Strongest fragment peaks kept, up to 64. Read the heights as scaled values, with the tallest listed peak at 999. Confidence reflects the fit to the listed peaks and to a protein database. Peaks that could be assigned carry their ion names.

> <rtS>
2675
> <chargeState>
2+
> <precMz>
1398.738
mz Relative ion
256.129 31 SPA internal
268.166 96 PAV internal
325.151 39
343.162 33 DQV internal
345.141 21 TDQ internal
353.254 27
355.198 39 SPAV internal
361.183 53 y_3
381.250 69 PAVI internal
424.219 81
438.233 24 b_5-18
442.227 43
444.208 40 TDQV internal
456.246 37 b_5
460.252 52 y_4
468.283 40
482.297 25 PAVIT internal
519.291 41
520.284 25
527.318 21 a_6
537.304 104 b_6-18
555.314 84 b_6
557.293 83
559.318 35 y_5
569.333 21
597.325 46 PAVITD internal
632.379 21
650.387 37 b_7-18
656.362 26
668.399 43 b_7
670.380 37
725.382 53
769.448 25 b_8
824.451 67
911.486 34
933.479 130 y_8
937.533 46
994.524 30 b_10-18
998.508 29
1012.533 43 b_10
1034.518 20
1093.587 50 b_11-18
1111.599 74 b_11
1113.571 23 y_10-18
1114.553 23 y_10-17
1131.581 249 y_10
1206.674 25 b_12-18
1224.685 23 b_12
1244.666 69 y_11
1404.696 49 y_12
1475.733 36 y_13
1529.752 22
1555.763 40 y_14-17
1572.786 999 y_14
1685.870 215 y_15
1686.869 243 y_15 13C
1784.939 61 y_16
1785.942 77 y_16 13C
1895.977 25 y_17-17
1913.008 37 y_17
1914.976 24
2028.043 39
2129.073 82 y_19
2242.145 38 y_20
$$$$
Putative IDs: {"LSSPAVITDQVIPAC[+57.0215]LPTPNYVVADR": "confident"}
Modifications: carbamidomethylation on C15; Calculated monoisotopic mass: 2795.4528 Da; Observed mass: 2795.461 Da

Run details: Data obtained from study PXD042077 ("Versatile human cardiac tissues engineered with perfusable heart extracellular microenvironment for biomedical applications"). Source organism: Sus scrofa domesticus. Proteolysis was carried out with trypsin. Peptides were fragmented with HCD and the spectra were recorded on Q Exactive HF.